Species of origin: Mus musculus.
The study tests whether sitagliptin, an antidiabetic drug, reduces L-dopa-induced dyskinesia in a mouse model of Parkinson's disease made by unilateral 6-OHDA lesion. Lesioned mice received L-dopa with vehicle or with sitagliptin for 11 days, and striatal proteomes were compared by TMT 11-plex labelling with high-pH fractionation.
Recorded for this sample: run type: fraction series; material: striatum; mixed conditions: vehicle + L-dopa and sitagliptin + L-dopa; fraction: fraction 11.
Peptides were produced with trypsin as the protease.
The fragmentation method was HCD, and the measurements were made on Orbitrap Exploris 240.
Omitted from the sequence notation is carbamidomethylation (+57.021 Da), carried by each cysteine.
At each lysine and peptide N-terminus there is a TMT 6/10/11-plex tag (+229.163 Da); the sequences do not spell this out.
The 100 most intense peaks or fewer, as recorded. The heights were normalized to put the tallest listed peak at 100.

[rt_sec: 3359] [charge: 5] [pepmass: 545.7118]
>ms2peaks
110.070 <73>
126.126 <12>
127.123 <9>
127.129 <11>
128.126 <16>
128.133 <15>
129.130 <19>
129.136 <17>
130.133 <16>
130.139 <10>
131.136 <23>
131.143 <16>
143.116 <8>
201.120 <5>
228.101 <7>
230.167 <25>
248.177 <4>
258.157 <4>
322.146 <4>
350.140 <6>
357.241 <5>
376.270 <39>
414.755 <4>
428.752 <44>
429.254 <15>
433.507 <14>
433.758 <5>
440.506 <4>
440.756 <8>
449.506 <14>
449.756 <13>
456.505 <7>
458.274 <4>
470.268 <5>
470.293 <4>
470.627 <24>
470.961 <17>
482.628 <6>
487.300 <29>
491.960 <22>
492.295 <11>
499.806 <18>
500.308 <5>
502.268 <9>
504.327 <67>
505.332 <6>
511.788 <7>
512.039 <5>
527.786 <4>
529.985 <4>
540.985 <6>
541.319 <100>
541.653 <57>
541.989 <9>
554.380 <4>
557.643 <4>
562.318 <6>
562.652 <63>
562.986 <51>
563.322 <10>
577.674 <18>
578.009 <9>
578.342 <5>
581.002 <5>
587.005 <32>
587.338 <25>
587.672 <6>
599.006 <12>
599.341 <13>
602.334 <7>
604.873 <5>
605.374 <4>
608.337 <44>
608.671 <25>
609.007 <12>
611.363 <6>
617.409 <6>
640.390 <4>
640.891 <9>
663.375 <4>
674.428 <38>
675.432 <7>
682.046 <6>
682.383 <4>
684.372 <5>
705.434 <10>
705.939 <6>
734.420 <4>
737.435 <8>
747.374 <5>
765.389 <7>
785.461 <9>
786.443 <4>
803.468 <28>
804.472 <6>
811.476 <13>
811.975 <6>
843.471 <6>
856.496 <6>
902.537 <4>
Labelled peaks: {"376.270": "y1+ +K", "504.327": "y2+ +Q", "617.409": "y3+ +I", "674.428": "y4+ +G", "803.468": "y5+ +E", "902.537": "y6+ +V", "258.157": "b2++ +RE", "856.496": "b5+ +IID", "428.752": "b5++", "502.268": "b6++ +M(+15.99)", "737.435": "b8++ +IK", "491.960": "b8+++", "843.471": "b10++ +PD", "562.652": "b10+++", "608.337": "b11+++ +H", "684.372": "b13+++ +VE", "487.300": "y2-NH3+", "785.461": "y5-H2O+", "786.443": "y5-NH3+", "511.788": "y7-NH3++", "611.363": "b3-NH3+", "350.140": "internal PDH", "110.070": "H immonium", "230.167": "cleaved tag", "126.126": "tag reporter", "127.123": "tag reporter", "127.129": "tag reporter", "128.126": "tag reporter", "128.133": "tag reporter", "129.130": "tag reporter", "129.136": "tag reporter", "130.133": "tag reporter", "130.139": "tag reporter", "131.136": "tag reporter", "131.143": "tag reporter", "429.254": "b5++ M+1", "492.295": "b8+++ M+1", "505.332": "y2+ M+1", "562.986": "b10+++ M+1", "563.322": "b10+++ M+2", "608.671": "b11+++ M+1", "609.007": "b11+++ M+2", "675.432": "y4+ M+1", "804.472": "y5+ M+1"}
Putative peptide: REIIDM(+15.99)IKPDHVEGIQK
How sure: 0.99
Modifications: oxidation on M6 | Molecular formula: C112[13C]12H209N28[15N]3O34S | Monoisotopic mass: 2723.5613 Da | Mass error: -14.2 ppm | Intensity explained: 59% | Cleavages seen: 11 of 16 | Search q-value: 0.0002 | Species: Mus musculus